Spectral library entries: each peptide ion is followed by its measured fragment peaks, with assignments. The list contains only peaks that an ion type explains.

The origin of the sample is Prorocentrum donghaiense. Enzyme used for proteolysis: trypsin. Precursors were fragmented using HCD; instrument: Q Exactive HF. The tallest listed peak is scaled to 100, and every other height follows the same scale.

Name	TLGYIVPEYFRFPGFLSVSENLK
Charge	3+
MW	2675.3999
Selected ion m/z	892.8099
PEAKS
120.0806[47] = imm F
129.1022[20] = y1-H2O
130.0859[10] = y1-NH3
147.1121[20] = y1
155.0807[21] = int PG
217.1328[25] = int FP-CO
245.1281[17] = int FP
302.1482[45] = int FPG
374.2401[17] = y3
415.2354[16] = int PGFL
449.2161[14] = int FPGF
503.2776[8] = y4
590.3120[31] = y5
595.8185[9] = y11++
669.3576[23] = y12++
689.3740[11] = y6
776.4111[44] = y7
889.4951[28] = y8
1093.5836[35] = y10
1320.6774[8] = y12-NH3
1337.7040[100] = y12
//
Match confidence: 99%

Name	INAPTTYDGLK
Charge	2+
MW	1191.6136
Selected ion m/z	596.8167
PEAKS
129.1019[34] = y1-H2O
130.0865[20] = y1-NH3
136.0760[20] = imm Y
141.1021[15] = int AP-CO
143.1178[5] = int GL-CO
147.1124[22] = y1
169.0973[12] = int AP
171.1127[10] = int GL
199.1078[11] = int PT
200.1392[13] = a2
211.1075[26] = b2-NH3
228.1336[100] = b2
260.1989[5] = y2
282.1451[11] = b3-NH3
299.1710[15] = b3
317.2184[23] = y3
432.2449[6] = y4
578.2454[11] = int PTTYD
696.3538[14] = y6
797.3959[20] = y7
894.4568[53] = y8
965.4876[15] = y9
//
Match confidence: 99%